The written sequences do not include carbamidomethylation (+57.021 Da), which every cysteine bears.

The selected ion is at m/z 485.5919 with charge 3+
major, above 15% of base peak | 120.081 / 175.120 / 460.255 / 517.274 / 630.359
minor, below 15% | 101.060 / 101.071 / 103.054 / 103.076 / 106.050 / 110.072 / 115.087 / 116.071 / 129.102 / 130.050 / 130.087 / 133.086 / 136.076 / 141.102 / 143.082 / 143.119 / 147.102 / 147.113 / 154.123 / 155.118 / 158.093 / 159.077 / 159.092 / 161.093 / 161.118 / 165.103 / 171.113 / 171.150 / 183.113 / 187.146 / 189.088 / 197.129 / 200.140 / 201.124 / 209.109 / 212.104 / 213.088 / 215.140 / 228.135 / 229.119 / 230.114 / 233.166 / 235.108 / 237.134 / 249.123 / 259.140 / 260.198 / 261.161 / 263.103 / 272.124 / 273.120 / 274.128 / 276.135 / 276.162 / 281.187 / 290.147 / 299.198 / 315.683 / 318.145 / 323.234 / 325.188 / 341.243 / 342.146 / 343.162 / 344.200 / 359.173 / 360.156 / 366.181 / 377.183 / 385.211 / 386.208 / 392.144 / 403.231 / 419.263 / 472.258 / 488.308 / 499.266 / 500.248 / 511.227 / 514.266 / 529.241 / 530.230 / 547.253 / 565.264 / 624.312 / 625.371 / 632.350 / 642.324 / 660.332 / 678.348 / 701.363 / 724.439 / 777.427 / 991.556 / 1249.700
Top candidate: STFQTLFLGGIDR (almost certain)
Elemental formula: C66H103N17O20 | Theoretical neutral mass: 1453.7565 Da | Precursor mass error: -1.8 ppm | Backbone bonds with an ion: 10 of 12 | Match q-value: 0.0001 | Observed mass: 1453.754 Da | Stretches of unproven order: S1-T2, F3-Q4
Peak annotations: y1 at 175.120; y2 at 290.147; y3 at 403.231; y4 at 460.255; y5 at 517.274; y5^2+ at 259.140; y6 at 630.359; y6^2+ at 315.683; y7 at 777.427; y9 at 991.556; b2 at 189.088; b5 at 565.264; b6 at 678.348; y1-NH3 at 158.093; y2-NH3 at 273.120; y3-NH3 at 386.208; y5-H2O at 499.266; y5-NH3 at 500.248; b3-H2O at 318.145; b5-H2O at 547.253; b6-H2O at 660.332; a2 at 161.093; int LG-CO at 143.119; int LG at 171.113; int TL-CO at 187.146; int TL-H2O at 197.129; int ID-CO at 201.124; int QT-H2O at 212.104; int TL at 215.140; int LGG at 228.135; int ID at 229.119; int QT at 230.114; int LF-CO at 233.166; int TF at 249.123; int LF at 261.161; int FQ at 276.135; int GGID at 343.162; int TFQ-H2O at 359.173; int TFQ at 377.183; imm Q at 101.071; imm F at 120.081

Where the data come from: Sample conditions: organism: Arabidopsis thaliana; strain: Columbia; material: submerged culture medium; genotype: wild type; medium: B5 liquid medium with 1% sucrose; extract: Lys-C/trypsin digest. Protein cleavage by trypsin. Which instrument and fragmentation? Q Exactive and HCD.